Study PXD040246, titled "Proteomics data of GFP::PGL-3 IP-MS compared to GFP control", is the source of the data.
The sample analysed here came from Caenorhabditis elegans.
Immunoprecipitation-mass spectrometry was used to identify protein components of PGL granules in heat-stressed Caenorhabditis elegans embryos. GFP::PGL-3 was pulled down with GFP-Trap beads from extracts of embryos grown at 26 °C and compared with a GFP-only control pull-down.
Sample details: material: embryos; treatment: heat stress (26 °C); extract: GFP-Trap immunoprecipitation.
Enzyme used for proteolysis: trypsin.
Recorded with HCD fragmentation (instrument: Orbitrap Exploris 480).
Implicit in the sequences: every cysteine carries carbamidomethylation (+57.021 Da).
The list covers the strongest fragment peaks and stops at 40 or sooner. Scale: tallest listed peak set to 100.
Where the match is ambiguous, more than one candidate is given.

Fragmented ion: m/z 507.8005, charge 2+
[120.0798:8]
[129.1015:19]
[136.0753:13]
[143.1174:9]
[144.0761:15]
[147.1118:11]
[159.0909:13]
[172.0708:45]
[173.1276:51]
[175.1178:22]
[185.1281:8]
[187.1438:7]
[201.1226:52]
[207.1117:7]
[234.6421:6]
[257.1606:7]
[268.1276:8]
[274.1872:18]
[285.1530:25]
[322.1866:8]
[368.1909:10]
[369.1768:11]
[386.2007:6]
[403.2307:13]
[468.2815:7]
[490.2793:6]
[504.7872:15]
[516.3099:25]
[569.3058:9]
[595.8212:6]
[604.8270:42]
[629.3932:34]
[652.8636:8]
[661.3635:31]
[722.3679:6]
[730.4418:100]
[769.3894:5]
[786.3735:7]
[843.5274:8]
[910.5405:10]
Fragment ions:
175.1178 y1
274.1872 y2
403.2307 y3
516.3099 y4
629.3932 y5
730.4418 y6
843.5274 y7
172.0708 b2
285.1530 b3
386.2007 b4
268.1276 b3-NH3
368.1909 b4-H2O
369.1768 b4-NH3
144.0761 a2
257.1606 a3
Peptide: NGLTLIEVR [very strong]
Theoretical neutral mass: 1013.5869 Da
Error: -0.5 ppm
Matched intensity: 49%
Cleavages seen: 7 of 8
Measured neutral mass: 1013.586 Da
Order not shown by the fragments: N1-G2